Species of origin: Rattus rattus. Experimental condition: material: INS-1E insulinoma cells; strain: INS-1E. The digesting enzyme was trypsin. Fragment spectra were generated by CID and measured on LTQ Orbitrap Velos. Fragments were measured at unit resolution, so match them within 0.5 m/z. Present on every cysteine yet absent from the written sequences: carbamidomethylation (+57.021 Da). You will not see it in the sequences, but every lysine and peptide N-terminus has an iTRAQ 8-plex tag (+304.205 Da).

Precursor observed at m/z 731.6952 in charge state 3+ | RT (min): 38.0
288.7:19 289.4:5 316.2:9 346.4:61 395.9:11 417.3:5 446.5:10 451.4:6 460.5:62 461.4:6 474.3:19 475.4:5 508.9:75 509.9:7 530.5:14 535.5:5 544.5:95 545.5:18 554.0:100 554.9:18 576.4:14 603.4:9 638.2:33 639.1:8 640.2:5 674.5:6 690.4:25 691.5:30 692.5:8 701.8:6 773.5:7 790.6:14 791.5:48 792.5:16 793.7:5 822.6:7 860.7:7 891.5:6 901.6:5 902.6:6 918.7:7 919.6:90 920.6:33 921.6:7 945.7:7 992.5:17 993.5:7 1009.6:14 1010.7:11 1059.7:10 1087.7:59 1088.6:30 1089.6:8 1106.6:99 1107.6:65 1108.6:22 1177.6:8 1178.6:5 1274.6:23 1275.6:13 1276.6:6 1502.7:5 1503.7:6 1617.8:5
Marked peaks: 288.7 [b2^2], 346.4 [b3^2], 395.9 [b4^2], 417.3 [y3], 460.5 [b5^2], 461.4 [b1], 474.3 [y4], 475.4 [y4 iso1], 508.9 [b6^2], 544.5 [b7^2], 554.0 [y9^2], 576.4 [b2], 603.4 [y5], 638.2 [y11^2], 674.5 [b3-NH3], 690.4 [y6], 691.5 [b3], 692.5 [b3 iso1], 790.6 [b4], 791.5 [y7], 792.5 [y7 iso1], 860.7 [b12^2], 891.5 [a5], 901.6 [b5-H2O], 902.6 [b5-NH3], 919.6 [b5], 920.6 [b5 iso1], 945.7 [b14^2], 992.5 [y8-NH3], 993.5 [y8-NH3 iso1], 1009.6 [y8], 1010.7 [y8 iso1], 1059.7 [a7], 1087.7 [b7], 1088.6 [b7 iso1], 1106.6 [y9], 1107.6 [y9 iso1], 1177.6 [y10], 1178.6 [y10 iso1], 1274.6 [y11], 1275.6 [y11 iso1], 1502.7 [y13], 1503.7 [b10], 1617.8 [y14]
Ranked matches:
1. RDDVEPAPW[Dioxidation]TSEGIER - probable
PTMs: dioxidation on W9; Formula: C86[13C]7H145N26[15N]O34; Calculated mass: 2192.0652 Da; Explained intensity: 87%; Bond coverage: 14 of 15; Stretches of unproven order: E15-R16